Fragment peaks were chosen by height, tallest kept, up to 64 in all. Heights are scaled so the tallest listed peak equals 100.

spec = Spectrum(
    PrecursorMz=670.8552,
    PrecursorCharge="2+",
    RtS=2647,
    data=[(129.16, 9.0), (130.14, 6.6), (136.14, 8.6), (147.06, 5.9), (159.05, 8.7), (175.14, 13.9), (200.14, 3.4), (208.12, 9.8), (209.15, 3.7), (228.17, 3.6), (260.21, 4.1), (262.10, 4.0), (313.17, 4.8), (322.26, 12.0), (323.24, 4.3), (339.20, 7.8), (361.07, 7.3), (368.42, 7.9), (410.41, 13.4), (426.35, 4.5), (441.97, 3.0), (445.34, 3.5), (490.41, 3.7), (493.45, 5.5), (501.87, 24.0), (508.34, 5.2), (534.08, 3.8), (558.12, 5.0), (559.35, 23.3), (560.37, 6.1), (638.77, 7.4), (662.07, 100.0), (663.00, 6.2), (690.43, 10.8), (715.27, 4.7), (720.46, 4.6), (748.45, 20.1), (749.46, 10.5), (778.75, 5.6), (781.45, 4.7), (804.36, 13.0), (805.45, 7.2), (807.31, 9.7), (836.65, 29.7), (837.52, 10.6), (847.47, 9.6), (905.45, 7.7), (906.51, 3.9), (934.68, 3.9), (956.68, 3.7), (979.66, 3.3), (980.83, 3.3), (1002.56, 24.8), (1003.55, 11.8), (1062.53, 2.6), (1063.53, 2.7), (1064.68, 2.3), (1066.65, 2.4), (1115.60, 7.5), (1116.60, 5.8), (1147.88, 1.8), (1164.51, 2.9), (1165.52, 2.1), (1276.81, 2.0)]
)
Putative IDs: {"QPLPTNMPSISR": "99%"}
Molecular formula: C57H97N17O18S; Monoisotopic mass: 1339.6918 Da; Cleavages seen: 8 of 11; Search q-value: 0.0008; Protein: Adenomatous polyposis coli protein (Apc, Q61315); Protein positions: 2215-2226; Protein's organism: Mus musculus; Order not fixed by the main ion series: Q1-P2, P8-I10
What each peak is:
- 175.14: y1
- 262.10: y2
- 559.35: y5
- 690.43: y6
- 804.36: y7
- 905.45: y8
- 1002.56: y9
- 501.87: y9(2+)
- 1115.60: y10
- 339.20: b3
- 445.34: y4-NH3
- 208.12: b2-H2O
- 322.26: b3-NH3
- 1062.53: b10-NH3
- 662.07: parent-H2O(2+)
- 560.37: y5 13C
- 805.45: y7 13C
- 906.51: y8 13C
- 1003.55: y9 13C
- 1116.60: y10 13C

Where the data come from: The sample under study is from Mus musculus. The sample: strain: TX1072 female embryonic stem cell line or derived clone; material: embryonic stem cell nuclear extract; extract: anti-FLAG immunoprecipitation, on-bead digest. For digestion, trypsin was used. Data were collected with HCD fragmentation on Orbitrap Fusion. Fragment m/z values are accurate only to about 0.5.